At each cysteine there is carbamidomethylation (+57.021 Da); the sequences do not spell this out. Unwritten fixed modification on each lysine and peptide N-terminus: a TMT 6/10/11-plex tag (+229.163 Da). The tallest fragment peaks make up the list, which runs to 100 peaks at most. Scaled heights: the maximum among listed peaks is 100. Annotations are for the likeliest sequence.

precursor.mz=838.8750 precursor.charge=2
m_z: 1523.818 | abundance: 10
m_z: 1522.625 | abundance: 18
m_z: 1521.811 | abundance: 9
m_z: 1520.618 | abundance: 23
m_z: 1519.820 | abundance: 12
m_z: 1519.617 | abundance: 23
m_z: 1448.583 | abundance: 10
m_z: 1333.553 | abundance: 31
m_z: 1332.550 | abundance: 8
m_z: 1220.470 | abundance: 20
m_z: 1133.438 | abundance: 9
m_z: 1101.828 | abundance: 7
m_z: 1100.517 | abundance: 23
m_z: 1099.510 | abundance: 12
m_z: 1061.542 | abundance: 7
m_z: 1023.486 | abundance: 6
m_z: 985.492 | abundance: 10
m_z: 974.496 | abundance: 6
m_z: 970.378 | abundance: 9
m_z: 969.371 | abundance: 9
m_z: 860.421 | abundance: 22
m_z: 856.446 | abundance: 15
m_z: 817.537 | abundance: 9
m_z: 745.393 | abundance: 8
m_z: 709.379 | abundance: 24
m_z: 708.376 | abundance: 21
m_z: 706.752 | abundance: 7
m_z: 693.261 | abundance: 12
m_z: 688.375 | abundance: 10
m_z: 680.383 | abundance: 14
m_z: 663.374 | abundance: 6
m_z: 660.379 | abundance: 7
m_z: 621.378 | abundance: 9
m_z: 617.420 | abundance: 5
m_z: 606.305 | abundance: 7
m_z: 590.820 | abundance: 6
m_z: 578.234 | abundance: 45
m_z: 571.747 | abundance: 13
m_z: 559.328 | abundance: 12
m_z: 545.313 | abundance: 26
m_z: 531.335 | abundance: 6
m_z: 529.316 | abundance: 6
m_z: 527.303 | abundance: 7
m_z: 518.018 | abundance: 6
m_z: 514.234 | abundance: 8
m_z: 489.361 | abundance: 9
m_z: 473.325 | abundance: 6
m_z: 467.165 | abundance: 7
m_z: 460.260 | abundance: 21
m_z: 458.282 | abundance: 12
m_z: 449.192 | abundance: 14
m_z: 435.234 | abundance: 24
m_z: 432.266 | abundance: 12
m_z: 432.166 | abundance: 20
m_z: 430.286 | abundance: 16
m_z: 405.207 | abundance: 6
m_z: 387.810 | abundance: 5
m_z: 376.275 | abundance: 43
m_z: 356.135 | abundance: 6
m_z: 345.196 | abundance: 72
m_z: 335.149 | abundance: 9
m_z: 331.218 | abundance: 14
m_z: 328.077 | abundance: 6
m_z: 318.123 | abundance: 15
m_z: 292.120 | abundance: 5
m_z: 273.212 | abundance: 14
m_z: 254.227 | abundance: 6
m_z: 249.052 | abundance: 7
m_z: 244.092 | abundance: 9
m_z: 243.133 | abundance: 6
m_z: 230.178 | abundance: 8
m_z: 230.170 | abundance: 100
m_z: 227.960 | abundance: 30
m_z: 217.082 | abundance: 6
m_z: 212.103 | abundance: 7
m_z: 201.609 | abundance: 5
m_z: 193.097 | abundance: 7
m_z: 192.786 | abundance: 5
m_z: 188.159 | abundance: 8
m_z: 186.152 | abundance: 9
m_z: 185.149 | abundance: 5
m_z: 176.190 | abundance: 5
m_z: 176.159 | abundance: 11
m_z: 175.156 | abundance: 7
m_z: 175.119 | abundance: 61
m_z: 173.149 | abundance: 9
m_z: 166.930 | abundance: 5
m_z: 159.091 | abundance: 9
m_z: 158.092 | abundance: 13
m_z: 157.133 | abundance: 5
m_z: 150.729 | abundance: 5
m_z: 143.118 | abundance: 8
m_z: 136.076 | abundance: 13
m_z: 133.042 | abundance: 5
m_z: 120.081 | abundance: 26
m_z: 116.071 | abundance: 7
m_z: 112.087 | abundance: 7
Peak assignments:
175.12,y1+ +R
335.15,y2+ +C
449.19,y3+ +N
578.23,y4+ +E
693.26,y5+ +D
969.37,y7+ +FE
1332.55,y10+ +ISY
345.20,b1+ +D
458.28,b2+ +I
545.31,b3+ +S
708.38,b4+ +Y
1099.51,b7+ +FED
158.09,y1-NH3+
318.12,y2-NH3+
432.17,y3-NH3+
527.30,b3-H2O+
430.29,a2+
680.38,a4+
112.09,Imm-R-NH3
120.08,Imm-F
133.04,Imm-C(cam)
136.08,Imm-Y
230.17,whole tag
970.38,y7+ isotope
Proposed peptide: DISYFEDENCR
How sure: 0.99
Modified residues: only the fixed ones; Elemental formula: C68[13C]4H106N17[15N]O26S; Calculated monoisotopic mass: 1675.7351 Da; Precursor mass error: +0.2 ppm; Bond coverage: 9 of 10; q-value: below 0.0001; Source protein: Small ribosomal subunit protein uS9m (mRpS9, Q8SXF0); Protein positions: 299-309; Order taken from the database: F5-E6

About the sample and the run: Organism of origin: Drosophila melanogaster. Sample conditions: material: embryos; time: 18-24 h after egg laying; extract: anti-HA immunoprecipitation; mixed conditions: BRWD3-HA IP and Oregon-R control IP, 3 replicates each. Enzyme: trypsin. Measured on Orbitrap Fusion (HCD).